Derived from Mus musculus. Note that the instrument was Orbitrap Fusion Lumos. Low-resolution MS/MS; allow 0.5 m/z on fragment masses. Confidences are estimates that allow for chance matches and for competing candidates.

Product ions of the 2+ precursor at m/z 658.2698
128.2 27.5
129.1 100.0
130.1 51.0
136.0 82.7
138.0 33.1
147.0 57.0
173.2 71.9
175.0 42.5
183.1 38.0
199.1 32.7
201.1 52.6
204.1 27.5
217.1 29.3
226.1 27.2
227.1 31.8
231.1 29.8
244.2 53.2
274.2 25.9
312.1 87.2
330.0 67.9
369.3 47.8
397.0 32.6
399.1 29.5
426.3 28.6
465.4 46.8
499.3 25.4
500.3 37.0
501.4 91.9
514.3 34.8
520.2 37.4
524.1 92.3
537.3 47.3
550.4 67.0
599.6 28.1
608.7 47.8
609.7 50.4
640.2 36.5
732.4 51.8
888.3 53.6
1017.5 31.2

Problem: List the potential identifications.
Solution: VTEGVT(ph)EEEDK
Reliability: 98%

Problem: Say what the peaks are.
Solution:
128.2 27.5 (unknown)
129.1 100.0 (y1-H2O+)
130.1 51.0 (unknown)
136.0 82.7 (unknown)
138.0 33.1 (unknown)
147.0 57.0 (y1+)
173.2 71.9 (a2+)
175.0 42.5 (unknown)
183.1 38.0 (b2-H2O+)
199.1 32.7 (unknown)
201.1 52.6 (b2+)
204.1 27.5 (unknown)
217.1 29.3 (unknown)
226.1 27.2 (unknown)
227.1 31.8 (unknown)
231.1 29.8 (unknown)
244.2 53.2 (unknown)
274.2 25.9 (unknown)
312.1 87.2 (b3-H2O+)
330.0 67.9 (b3+)
369.3 47.8 (unknown)
397.0 32.6 (unknown)
399.1 29.5 (unknown)
426.3 28.6 (unknown)
465.4 46.8 (y7++)
499.3 25.4 (unknown)
500.3 37.0 (unknown)
501.4 91.9 (unknown)
514.3 34.8 (unknown)
520.2 37.4 (y4+)
524.1 92.3 (unknown)
537.3 47.3 (unknown)
550.4 67.0 (unknown)
599.6 28.1 (unknown)
608.7 47.8 (unknown)
609.7 50.4 (precursor-H3PO4++)
640.2 36.5 (unknown)
732.4 51.8 (unknown)
888.3 53.6 (y8-H3PO4+)
1017.5 31.2 (y9-H3PO4+)

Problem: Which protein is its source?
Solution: Neurofilament heavy polypeptide (Nefh, P19246), residues 464 to 474.

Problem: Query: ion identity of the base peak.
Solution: m/z 129.1 is assigned as y1-H2O+, that is, the last residue (K), charge 1+ after loss of water.

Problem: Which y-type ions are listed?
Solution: y1, y4 and y7.